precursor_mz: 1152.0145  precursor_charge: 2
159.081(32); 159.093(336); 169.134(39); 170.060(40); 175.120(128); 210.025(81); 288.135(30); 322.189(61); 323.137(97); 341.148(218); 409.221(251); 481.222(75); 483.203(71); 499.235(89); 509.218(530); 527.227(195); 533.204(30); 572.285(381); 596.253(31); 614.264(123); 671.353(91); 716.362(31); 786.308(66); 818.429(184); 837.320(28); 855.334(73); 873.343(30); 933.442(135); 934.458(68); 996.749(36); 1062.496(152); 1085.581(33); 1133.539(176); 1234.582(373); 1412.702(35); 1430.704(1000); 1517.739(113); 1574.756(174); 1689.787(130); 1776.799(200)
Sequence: (pyro)-QGATWSDGSPVTAEDFVYSFR - 99%
Modified residues: cyclisation to pyroglutamate on the N-terminus
Molecular formula: C104H143N25O35
Calculated monoisotopic mass: 2302.0178 Da
Order not fixed by the main ion series: Q1-T4, P10-V11
What each peak is:
159.081(32) n/a; 159.093(336) immonium W; 169.134(39) n/a; 170.060(40) n/a; 175.120(128) y1; 210.025(81) n/a; 288.135(30) TW internal; 322.189(61) y2; 323.137(97) b4-H2O; 341.148(218) b4; 409.221(251) y3; 481.222(75) n/a; 483.203(71) n/a; 499.235(89) a5; 509.218(530) b5-H2O; 527.227(195) b5; 533.204(30) n/a; 572.285(381) y4; 596.253(31) b6-H2O; 614.264(123) b6; 671.353(91) y5; 716.362(31) n/a; 786.308(66) b8; 818.429(184) y6; 837.320(28) n/a; 855.334(73) b9-H2O; 873.343(30) b9; 933.442(135) y7; 934.458(68) n/a; 996.749(36) n/a; 1062.496(152) y8; 1085.581(33) n/a; 1133.539(176) y9; 1234.582(373) y10; 1412.702(35) y12-H2O; 1430.704(1000) y12; 1517.739(113) y13; 1574.756(174) y14; 1689.787(130) y15; 1776.799(200) n/a

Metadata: Cleavage enzyme: trypsin. Instrument | Q Exactive.